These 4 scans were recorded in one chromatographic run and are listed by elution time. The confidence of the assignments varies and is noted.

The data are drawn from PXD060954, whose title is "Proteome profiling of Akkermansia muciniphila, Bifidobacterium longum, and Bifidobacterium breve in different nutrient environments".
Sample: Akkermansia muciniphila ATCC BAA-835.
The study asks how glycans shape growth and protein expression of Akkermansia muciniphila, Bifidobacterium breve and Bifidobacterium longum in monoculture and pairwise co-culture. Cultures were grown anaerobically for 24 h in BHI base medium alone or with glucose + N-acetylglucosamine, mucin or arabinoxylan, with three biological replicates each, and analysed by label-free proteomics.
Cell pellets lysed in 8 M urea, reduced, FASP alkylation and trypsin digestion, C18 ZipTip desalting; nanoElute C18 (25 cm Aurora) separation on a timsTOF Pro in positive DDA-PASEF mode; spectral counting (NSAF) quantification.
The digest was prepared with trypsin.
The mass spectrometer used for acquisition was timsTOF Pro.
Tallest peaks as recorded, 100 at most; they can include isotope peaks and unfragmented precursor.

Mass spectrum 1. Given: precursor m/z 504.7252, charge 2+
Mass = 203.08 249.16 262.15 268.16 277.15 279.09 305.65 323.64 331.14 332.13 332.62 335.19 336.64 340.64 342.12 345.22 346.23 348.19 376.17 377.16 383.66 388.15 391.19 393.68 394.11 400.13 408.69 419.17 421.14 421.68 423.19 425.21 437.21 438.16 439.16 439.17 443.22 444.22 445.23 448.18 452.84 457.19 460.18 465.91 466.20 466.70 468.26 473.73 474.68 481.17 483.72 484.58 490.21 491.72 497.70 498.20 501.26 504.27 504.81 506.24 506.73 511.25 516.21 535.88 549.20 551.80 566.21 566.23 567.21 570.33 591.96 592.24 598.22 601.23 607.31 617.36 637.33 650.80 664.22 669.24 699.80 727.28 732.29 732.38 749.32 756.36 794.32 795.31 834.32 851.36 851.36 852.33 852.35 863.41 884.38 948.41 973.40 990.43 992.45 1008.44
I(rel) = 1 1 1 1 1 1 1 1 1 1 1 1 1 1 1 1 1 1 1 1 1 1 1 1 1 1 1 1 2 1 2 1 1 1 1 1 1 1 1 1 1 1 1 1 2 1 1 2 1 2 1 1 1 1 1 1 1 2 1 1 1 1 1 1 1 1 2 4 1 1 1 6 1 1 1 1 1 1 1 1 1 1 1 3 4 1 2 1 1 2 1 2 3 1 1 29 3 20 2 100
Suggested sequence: YLAYDLGR and a calcium ion in place of two protons (+37.947 Da), position not fixed by the fragments - 0.40 or none of these - 0.60
Assignments: 345.22 = y(3) +LGR; 331.14 = y(5)^2 +YD[Cation:Ca]; 732.29 = y(6) +A; 423.19 = y(7)^2 +L; 277.15 = b(2) +YL; 348.19 = b(3) +A; 511.25 = b(4) +Y; 664.22 = b(5) +D[Cation:Ca]; 481.17 = y(4)-17; 249.16 = a(2); 1008.44 = prec

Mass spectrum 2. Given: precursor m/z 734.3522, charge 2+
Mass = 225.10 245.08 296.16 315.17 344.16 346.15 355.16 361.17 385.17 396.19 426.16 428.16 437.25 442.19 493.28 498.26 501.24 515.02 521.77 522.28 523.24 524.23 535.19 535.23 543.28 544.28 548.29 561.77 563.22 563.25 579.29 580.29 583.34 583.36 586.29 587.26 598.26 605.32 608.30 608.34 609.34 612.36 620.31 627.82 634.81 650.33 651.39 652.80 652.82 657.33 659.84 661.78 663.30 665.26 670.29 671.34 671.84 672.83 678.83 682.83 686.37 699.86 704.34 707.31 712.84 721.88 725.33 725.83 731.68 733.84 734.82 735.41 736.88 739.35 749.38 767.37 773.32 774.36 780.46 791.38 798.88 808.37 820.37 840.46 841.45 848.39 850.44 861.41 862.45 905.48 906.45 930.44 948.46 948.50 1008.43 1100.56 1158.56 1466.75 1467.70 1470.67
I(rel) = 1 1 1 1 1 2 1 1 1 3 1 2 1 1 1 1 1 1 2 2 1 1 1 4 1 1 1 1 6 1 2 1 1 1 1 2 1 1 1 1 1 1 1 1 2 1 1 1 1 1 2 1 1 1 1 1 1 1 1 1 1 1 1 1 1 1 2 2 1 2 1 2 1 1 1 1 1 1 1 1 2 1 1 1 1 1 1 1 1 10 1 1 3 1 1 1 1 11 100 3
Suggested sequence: YFDHPNTIGFTR - 0.75 or none of these - 0.25
Assignments: 905.48 = y(8); 521.77 = y(9)^2 +H; 652.82 = y(11)^2 +FD; 563.22 = b(4); 523.24 = b(9)^2; 535.23 = a(4); 725.83 = prec-17^2; 1467.70 = prec

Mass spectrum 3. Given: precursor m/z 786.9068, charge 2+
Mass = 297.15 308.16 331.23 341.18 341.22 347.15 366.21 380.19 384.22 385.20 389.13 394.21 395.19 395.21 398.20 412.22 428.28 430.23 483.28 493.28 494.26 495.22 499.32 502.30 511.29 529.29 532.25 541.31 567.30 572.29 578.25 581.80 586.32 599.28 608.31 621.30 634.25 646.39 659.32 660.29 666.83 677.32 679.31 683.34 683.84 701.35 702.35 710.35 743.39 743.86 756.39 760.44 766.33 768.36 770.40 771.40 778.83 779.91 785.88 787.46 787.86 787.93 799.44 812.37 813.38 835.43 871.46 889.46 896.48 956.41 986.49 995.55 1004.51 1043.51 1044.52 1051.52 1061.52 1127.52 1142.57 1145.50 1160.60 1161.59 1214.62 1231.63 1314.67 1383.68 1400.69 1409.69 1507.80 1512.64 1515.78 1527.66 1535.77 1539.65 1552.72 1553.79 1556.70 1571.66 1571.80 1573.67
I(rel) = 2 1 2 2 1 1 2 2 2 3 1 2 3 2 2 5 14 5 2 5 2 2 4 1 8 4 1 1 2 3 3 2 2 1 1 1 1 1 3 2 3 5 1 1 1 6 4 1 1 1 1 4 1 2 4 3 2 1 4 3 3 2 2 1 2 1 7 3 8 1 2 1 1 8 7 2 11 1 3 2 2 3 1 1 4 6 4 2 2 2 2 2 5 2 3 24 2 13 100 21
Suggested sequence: unknown

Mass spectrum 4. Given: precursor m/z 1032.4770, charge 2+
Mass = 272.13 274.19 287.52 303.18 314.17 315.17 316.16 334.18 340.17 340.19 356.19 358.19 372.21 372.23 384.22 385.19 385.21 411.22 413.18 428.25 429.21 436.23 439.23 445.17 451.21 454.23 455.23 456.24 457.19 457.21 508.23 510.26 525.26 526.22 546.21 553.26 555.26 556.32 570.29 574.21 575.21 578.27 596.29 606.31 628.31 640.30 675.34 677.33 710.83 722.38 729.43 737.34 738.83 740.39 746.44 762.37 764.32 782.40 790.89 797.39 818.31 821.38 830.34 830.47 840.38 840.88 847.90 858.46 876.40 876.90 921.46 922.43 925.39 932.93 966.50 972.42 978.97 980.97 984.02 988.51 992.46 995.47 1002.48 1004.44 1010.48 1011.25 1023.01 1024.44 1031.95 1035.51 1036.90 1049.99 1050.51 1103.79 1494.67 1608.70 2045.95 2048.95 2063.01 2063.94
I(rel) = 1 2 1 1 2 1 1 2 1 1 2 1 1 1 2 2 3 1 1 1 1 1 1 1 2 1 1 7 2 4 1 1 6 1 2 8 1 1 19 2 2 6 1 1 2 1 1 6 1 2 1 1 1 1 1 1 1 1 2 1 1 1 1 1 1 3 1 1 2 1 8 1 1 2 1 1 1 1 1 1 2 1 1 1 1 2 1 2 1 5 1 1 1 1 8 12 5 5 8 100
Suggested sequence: AELAANPEW[Dioxidation]EPFVQM[Oxidation]QR - 0.85 or none of these - 0.15
Bond coverage: 9 of 16
Assignments: 303.18 = y(2) +QR; 578.27 = y(4) +QM[Oxidation]; 677.33 = y(5) +V; 921.46 = y(7) +PF; 1050.51 = y(8) +E; 1494.67 = y(11) +PEW[Dioxidation]; 1608.70 = y(12) +N; 840.38 = y(13)^2 +A; 314.17 = b(3) +AEL; 385.21 = b(4) +A; 456.24 = b(5) +A; 570.29 = b(6) +N; 738.83 = y(11)-18^2; 553.26 = b(6)-17; 428.25 = a(5); 2063.94 = prec; 445.17 = int PEW[Dioxidation]; 574.21 = int PEW[Dioxidation]E